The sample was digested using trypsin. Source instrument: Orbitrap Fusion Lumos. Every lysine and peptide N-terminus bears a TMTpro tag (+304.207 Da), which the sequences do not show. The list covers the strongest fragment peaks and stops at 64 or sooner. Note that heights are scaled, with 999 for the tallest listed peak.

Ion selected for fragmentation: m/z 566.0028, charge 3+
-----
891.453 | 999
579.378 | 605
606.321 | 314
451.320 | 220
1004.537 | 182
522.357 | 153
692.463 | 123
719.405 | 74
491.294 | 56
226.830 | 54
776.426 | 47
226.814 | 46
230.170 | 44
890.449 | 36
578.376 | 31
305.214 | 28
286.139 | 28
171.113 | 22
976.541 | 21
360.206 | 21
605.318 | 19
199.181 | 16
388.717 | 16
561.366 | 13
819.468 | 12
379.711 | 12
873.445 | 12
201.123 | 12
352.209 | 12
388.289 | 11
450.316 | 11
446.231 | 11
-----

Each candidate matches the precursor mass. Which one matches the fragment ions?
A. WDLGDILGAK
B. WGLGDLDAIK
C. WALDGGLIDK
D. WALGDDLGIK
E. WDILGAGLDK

A fits best. How many b and y ions match? 10 for A, 2 for B, 2 for C, 2 for D and 4 for E.

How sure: very strong
Fragment matches:
171.113 internal LG
286.139 internal DLG
305.214 cleaved tag
451.320 y1
491.294 b1
522.357 y2
561.366 y3-H2O
579.378 y3
606.321 b2
692.463 y4
719.405 b3
776.426 b4
873.445 b5-H2O
891.453 b5
976.541 a6
1004.537 b6